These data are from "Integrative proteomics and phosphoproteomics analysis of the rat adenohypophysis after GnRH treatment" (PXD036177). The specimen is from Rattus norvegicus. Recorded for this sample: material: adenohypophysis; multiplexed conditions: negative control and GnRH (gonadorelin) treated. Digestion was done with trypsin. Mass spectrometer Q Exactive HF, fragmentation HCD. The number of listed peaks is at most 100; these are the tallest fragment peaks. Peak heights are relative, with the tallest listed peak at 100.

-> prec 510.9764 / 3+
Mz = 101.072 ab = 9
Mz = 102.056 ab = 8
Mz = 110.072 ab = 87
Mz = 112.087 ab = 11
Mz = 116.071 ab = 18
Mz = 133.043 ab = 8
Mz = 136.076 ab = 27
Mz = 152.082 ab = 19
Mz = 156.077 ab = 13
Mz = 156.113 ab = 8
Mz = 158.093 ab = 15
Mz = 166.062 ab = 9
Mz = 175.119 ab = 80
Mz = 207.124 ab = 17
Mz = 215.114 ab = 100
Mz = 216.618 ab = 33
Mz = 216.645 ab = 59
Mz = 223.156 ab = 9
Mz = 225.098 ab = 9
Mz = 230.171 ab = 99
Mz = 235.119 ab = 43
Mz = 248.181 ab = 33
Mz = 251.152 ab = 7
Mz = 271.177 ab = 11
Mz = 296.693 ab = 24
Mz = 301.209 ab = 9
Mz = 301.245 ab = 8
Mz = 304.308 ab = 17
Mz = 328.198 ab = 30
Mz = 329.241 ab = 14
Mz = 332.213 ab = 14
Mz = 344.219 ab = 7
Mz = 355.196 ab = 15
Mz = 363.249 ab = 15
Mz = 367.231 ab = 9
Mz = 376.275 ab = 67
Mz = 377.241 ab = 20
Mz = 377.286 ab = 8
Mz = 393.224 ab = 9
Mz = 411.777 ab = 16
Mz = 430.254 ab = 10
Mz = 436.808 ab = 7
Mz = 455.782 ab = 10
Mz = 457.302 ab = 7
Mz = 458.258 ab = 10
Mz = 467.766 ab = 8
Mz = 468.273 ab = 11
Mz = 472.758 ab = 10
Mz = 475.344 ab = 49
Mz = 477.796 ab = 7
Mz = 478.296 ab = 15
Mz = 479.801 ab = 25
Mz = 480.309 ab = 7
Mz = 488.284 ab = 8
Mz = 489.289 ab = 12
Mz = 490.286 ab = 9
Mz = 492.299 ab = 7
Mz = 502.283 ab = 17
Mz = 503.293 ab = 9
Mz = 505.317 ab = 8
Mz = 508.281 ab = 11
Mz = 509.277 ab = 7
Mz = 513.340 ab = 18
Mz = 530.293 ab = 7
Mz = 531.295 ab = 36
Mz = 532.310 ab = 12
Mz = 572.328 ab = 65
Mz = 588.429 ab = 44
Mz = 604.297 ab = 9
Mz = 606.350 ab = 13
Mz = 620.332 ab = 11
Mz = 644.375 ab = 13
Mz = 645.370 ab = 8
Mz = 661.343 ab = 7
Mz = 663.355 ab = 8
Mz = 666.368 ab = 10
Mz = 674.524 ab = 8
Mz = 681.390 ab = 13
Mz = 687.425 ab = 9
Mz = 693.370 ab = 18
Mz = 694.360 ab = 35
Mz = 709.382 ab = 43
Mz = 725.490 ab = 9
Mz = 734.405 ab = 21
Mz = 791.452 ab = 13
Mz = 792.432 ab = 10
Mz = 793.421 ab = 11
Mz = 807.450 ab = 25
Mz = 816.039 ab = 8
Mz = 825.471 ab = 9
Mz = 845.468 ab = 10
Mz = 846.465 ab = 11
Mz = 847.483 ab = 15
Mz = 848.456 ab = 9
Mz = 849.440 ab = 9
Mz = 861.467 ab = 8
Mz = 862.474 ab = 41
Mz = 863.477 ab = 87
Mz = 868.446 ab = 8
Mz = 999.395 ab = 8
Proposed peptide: [+229.1629]-NLDHPHIVK[+229.1629]
Assignment confidence: 99%
Monoisotopic mass: 1529.9084 Da | Matched intensity: 27% | Bond coverage: 8 of 8 | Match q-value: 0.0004 | Protein match: Protein-tyrosine kinase 2-beta (Ptk2b, P70600) | Residues: 480-488 | Protein's organism: Rattus norvegicus | Measured neutral mass: 1529.907 Da | Order not fixed by the main ion series: none
Annotated peaks: 110.072 is Imm-H, 230.171 is cleaved tag, 344.219 is b1, 355.196 is b4 2+, 363.249 is y4 2+, 376.275 is y1, 411.777 is y5 2+, 457.302 is b2, 475.344 is y2, 480.309 is y6 2+, 572.328 is b3, 588.429 is y3, 681.390 is a4, 709.382 is b4, 725.490 is y4